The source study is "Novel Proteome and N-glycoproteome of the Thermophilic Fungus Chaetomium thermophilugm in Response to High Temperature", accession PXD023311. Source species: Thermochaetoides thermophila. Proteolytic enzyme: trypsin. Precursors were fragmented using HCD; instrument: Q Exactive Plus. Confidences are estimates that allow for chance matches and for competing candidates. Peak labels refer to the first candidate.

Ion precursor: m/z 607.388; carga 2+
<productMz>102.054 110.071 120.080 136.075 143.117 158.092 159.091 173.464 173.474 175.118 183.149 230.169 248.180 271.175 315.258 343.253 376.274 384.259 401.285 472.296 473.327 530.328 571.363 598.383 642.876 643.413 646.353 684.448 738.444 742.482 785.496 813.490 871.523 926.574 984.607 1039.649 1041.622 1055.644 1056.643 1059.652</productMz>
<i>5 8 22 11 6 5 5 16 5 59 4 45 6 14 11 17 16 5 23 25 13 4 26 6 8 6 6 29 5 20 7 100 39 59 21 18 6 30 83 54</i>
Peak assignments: 175.12 (y1 +R) | 401.29 (y3 +LI) | 530.33 (y4 +E) | 643.41 (y5 +L) | 742.48 (y6 +V) | 871.52 (y7 +E) | 343.25 (b1 +(+229.16)-L) | 472.30 (b2 +E) | 571.36 (b3 +V) | 684.45 (b4 +L) | 813.49 (b5 +E) | 926.57 (b6 +L) | 1039.65 (b7 +I) | 158.09 (y1-NH3) | 271.18 (y2-NH3) | 384.26 (y3-NH3) | 315.26 (a1) | 785.50 (a5) | 598.38 (p-H2O²⁺) | 102.05 (Imm-E) | 230.17 (whole tag)
What it could be:
* (+229.16)-LEVLELIR	99%
Mods: a TMT 6/10/11-plex tag on the N-terminus; Formula: C53[13C]4H101N12[15N]O15; Bonds covered: 7 of 7; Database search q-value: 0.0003; Residues whose order the peaks leave open: none